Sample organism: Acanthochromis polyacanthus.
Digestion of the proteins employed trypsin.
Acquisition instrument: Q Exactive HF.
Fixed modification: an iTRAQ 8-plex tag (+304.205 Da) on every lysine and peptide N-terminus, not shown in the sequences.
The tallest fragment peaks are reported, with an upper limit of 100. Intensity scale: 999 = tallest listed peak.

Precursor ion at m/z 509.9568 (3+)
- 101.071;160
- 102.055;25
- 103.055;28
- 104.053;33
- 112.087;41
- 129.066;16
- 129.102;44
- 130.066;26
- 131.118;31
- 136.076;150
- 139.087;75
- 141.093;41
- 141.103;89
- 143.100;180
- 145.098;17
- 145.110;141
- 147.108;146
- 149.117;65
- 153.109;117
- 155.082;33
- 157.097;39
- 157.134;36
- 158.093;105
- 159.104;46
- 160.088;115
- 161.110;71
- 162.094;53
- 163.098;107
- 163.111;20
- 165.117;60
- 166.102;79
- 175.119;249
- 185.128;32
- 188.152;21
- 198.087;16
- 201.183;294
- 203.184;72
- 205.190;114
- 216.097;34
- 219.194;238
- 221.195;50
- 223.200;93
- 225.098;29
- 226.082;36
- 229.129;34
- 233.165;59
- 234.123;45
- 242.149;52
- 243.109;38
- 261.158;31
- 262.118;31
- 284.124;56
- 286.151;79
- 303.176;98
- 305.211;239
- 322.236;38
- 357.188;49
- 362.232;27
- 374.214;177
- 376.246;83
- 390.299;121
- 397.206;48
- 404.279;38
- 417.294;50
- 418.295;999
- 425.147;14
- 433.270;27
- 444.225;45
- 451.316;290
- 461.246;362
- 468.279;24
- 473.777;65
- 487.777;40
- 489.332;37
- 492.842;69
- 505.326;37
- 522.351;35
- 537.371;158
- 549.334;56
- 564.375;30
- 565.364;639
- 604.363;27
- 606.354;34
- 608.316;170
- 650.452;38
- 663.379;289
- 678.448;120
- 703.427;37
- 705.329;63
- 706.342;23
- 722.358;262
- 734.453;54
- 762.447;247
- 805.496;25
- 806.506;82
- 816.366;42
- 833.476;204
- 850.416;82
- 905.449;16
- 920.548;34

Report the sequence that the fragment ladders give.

Given a precursor m/z of 509.9568 and a charge of 3+, the neutral mass equals 1526.849 Da.

The y ions, taken from the C-terminus, build up from water plus a proton (19.018):
y1 175.119: +156.101 = R
y? 303.176: +128.057 = a gap that may be Q, or A + G (this step gives no order)
y? 374.214: +71.038 = A
y? 461.246: +87.032 = S
y? 608.316: +147.070 = F
y? 722.358: +114.042 = N
y? 850.416: +128.058 = Q
Subtracting the last y ion from MH+: 677.44 = a stretch that the mass alone does not identify

b-ion series, N-terminus onward, starting at 1.007 (a proton):
b1 418.295: +417.288 = L/I with the terminal +304.21
b2 565.364: +147.069 = F
b3 678.448: +113.084 = L/I
b4 806.506: +128.058 = Q
b5 920.548: +114.042 = N

Together the steps give LFLQNFSA<128.057>R, with each open stretch written as its mass. Leu and Ile weigh the same, so both are written L.

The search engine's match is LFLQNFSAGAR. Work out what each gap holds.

128.057 Da is GA, whose residues add up to 128.059.
Whole peptide: calculated 1526.851 Da, measured 1526.849.

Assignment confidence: almost certain
Ion assignments: y1 (175.12); y3 (303.18); y4 (374.21); y5 (461.25); y6 (608.32); y7 (722.36); y8 (850.42); b1 (418.30); b2 (565.36); b3 (678.45); b4 (806.51); b5 (920.55); y1-NH3 (158.09); y2-NH3 (229.13); y3-NH3 (286.15); y4-NH3 (357.19); y7-NH3 (705.33); a1 (390.30); a2 (537.37); a3 (650.45); internal-AG (129.07); internal-SAG-H2O (198.09); internal-SAG (216.10); internal-FL-CO (233.17); internal-NF-CO (234.12); internal-LQ (242.15); internal-QN (243.11); internal-FL (261.16); internal-NF (262.12); Imm-Q (101.07); Imm-R-NH3 (112.09); intact tag (305.21)